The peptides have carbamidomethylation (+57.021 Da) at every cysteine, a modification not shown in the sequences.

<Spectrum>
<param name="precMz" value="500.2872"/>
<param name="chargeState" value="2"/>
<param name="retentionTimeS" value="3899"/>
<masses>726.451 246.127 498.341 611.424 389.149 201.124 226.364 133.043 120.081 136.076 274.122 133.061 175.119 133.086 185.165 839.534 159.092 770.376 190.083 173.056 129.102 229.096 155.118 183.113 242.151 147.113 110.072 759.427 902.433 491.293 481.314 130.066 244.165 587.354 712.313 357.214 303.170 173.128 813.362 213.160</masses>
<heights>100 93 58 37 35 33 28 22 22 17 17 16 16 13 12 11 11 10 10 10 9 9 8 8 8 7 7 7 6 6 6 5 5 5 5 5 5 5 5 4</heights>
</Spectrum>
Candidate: CLDLPLLR, probability 0.99
Chemical formula: C44H78N12O12S
Precursor error: +1.6 ppm
Explained intensity: 57%
Bonds covered: 5 of 7
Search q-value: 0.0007
Peptide ends: one end was not made by the enzyme
Order not shown by the fragments: P5-L7
Fragment annotation:
m/z 133.043: a_1
m/z 175.119: y_1
m/z 246.127: a_2
m/z 274.122: b_2
m/z 389.149: b_3
m/z 481.314: y_4-NH3
m/z 498.341: y_4
m/z 611.424: y_5
m/z 726.451: y_6
m/z 839.534: y_7

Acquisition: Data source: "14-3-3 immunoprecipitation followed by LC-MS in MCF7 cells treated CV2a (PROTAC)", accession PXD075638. The sample material stems from Homo sapiens. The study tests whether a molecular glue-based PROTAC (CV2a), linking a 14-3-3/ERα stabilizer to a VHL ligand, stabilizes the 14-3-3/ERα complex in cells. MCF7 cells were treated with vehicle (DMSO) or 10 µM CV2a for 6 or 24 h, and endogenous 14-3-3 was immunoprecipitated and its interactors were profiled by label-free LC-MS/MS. Digestion of the proteins employed trypsin. For these measurements the instrument was Orbitrap Exploris 480 and fragmentation was done by HCD.